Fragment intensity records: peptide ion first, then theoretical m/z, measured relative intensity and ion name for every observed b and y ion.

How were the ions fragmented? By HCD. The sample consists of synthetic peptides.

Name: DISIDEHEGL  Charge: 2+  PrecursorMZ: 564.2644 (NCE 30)
* 132.102:70 y(1)
* 189.123:20 y(2)
* 229.118:490 b(2)
* 316.150:190 b(3)
* 406.693:10 y(7)^2+
* 450.209:20 y(8)^2+
* 455.225:240 y(4)
* 584.267:140 y(5)
* 699.294:440 y(6)
* 812.378:170 y(7)
* 899.411:999 y(8)

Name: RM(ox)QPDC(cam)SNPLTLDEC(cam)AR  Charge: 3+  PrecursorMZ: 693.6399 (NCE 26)
* 175.119:30 y(1)
* 246.156:20 y(2)
* 402.660:30 b(6)^2+
* 406.187:40 y(3)
* 432.202:180 b(3)
* 432.698:30 y(7)^2+
* 446.176:20 b(7)^2+
* 503.197:270 b(8)^2+
* 535.229:140 y(4)
* 537.766:440 y(9)^2+
* 551.724:280 b(9)^2+
* 608.266:100 b(10)^2+
* 644.282:80 b(5)
* 650.256:539 y(5)
* 658.790:150 b(11)^2+
* 763.340:390 y(6)
* 804.313:110 b(6)
* 864.388:999 y(7)
* 891.345:80 b(7)
* 977.472:110 y(8)
* 1005.388:589 b(8)
* 1074.525:310 y(9)

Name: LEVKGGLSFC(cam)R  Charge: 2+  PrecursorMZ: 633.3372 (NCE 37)
* 175.119:220 y(1)
* 243.134:420 b(2)
* 335.150:10 y(2)
* 462.740:200 y(8)^2+
* 512.274:40 y(9)^2+
* 569.250:100 y(4)
* 682.334:40 y(5)
* 739.356:140 y(6)
* 796.377:999 y(7)
* 924.472:320 y(8)
* 1023.540:140 y(9)

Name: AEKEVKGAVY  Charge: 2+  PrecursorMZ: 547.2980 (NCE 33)
* 182.081:999 y(1)
* 201.087:333 b(2)
* 281.150:303 y(2)
* 329.182:91 b(3)
* 407.227:182 b(8)^2+
* 447.258:726 y(8)^2+
* 458.225:272 b(4)
* 511.779:151 y(9)^2+
* 537.303:303 y(5)
* 557.293:333 b(5)
* 636.372:333 y(6)
* 742.409:91 b(7)
* 765.414:484 y(7)
* 813.446:333 b(8)
* 893.509:394 y(8)
* 912.515:303 b(9)

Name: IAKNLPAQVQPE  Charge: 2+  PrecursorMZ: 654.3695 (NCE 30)
* 148.060:40 y(1)
* 185.128:10 b(2)
* 245.113:999 y(2)
* 373.172:30 y(3)
* 418.753:50 b(8)^2+
* 427.266:40 b(4)
* 468.287:20 b(9)^2+
* 540.350:130 b(5)
* 708.440:30 b(7)
* 768.389:70 y(7)
* 836.499:80 b(8)
* 935.567:80 b(9)
* 1063.626:240 b(10)
* 1123.611:10 y(10)

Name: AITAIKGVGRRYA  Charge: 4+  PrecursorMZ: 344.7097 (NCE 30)
* 185.128:70 b(2)
* 286.176:20 b(3)
* 340.542:70 y(9)^3+
* 361.209:10 y(6)^2+
* 364.221:90 y(10)^3+
* 389.720:330 y(7)^2+
* 397.903:180 y(11)^3+
* 409.219:20 y(3)
* 453.767:869 y(8)^2+
* 510.309:999 y(9)^2+
* 545.828:669 y(10)^2+
* 596.352:519 y(11)^2+
* 778.432:20 y(7)

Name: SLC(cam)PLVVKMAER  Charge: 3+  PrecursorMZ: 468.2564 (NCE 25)
* 175.119:20 y(1)
* 201.123:110 b(2)
* 361.154:30 b(3)
* 416.739:20 y(7)^2+
* 473.281:30 y(8)^2+
* 506.239:30 y(4)
* 521.807:420 y(9)^2+
* 601.823:999 y(10)^2+
* 634.334:40 y(5)
* 733.403:70 y(6)
* 832.471:40 y(7)
* 945.555:10 y(8)

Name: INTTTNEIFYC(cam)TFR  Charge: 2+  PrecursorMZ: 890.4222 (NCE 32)
* 175.119:100 y(1)
* 228.134:340 b(2)
* 322.187:80 y(2)
* 329.182:140 b(3)
* 423.235:120 y(3)
* 430.230:20 b(4)
* 583.266:270 y(4)
* 625.287:20 y(9)^2+
* 645.320:20 b(6)
* 746.329:460 y(5)
* 774.363:40 b(7)
* 893.397:999 y(6)
* 1006.482:669 y(7)
* 1135.524:360 y(8)
* 1249.567:609 y(9)
* 1350.615:619 y(10)
* 1451.662:400 y(11)
* 1552.710:280 y(12)
* 1666.753:40 y(13)

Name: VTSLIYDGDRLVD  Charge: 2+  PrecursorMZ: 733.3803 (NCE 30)
* 201.123:250 b(2)
* 233.113:50 y(2)
* 288.155:80 b(3)
* 401.239:190 b(4)
* 502.298:70 y(4)
* 514.324:70 b(5)
* 560.785:40 b(10)^2+
* 617.325:20 y(5)
* 674.347:290 y(6)
* 789.374:280 y(7)
* 952.437:999 y(8)
* 1065.521:410 y(9)
* 1120.563:40 b(10)
* 1178.605:90 y(10)
* 1233.647:50 b(11)
* 1265.637:200 y(11)
* 1366.685:40 y(12)

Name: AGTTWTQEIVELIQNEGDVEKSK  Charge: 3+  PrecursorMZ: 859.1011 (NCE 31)
* 129.066:150 b(2)
* 147.113:390 y(1)
* 230.114:529 b(3)
* 234.145:360 y(2)
* 331.161:170 b(4)
* 362.240:350 y(3)
* 491.282:270 y(4)
* 517.241:140 b(5)
* 567.275:170 y(10)^2+
* 590.351:330 y(5)
* 623.817:150 y(11)^2+
* 744.881:180 y(13)^2+
* 762.399:679 y(7)
* 794.415:150 y(14)^2+
* 850.957:320 y(15)^2+
* 891.442:240 y(8)
* 915.478:160 y(16)^2+
* 979.507:360 y(17)^2+
* 988.473:290 b(9)
* 1005.485:559 y(9)
* 1030.031:999 y(18)^2+
* 1123.071:450 y(19)^2+
* 1133.543:719 y(10)
* 1173.595:210 y(20)^2+
* 1216.584:170 b(11)
* 1246.627:689 y(11)
* 1359.711:180 y(12)
* 1488.754:529 y(13)
* 1587.822:260 y(14)
* 1700.906:120 y(15)

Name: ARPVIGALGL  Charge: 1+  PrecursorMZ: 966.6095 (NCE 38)
* 228.146:999 b(2)
* 302.207:174 y(3)
* 424.267:391 b(4)
* 537.351:130 b(5)
* 594.372:217 b(6)
* 665.409:174 b(7)
* 739.471:217 y(8)
* 778.493:174 b(8)
* 835.515:217 b(9)
* 895.572:174 y(9)

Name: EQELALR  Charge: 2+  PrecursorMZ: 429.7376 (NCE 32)
* 175.119:410 y(1)
* 236.666:10 y(4)^2+
* 258.108:60 b(2)
* 288.203:430 y(2)
* 359.240:999 y(3)
* 387.151:20 b(3)
* 472.324:639 y(4)
* 601.367:969 y(5)
* 729.425:30 y(6)

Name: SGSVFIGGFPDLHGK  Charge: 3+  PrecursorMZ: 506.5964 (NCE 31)
* 145.061:190 b(2)
* 147.113:20 y(1)
* 204.134:70 y(2)
* 232.093:200 b(3)
* 285.156:100 y(5)^2+
* 331.161:50 b(4)
* 333.682:539 y(6)^2+
* 341.193:180 y(3)
* 407.216:60 y(7)^2+
* 435.727:20 y(8)^2+
* 454.277:180 y(4)
* 464.238:150 y(9)^2+
* 478.230:70 b(5)
* 520.780:140 y(10)^2+
* 569.304:130 y(5)
* 594.314:110 y(11)^2+
* 648.335:60 b(7)
* 666.357:999 y(6)
* 705.357:20 b(8)
* 813.425:80 y(7)
* 870.447:150 y(8)
* 927.468:959 y(9)
* 1040.552:140 y(10)
* 1187.621:40 y(11)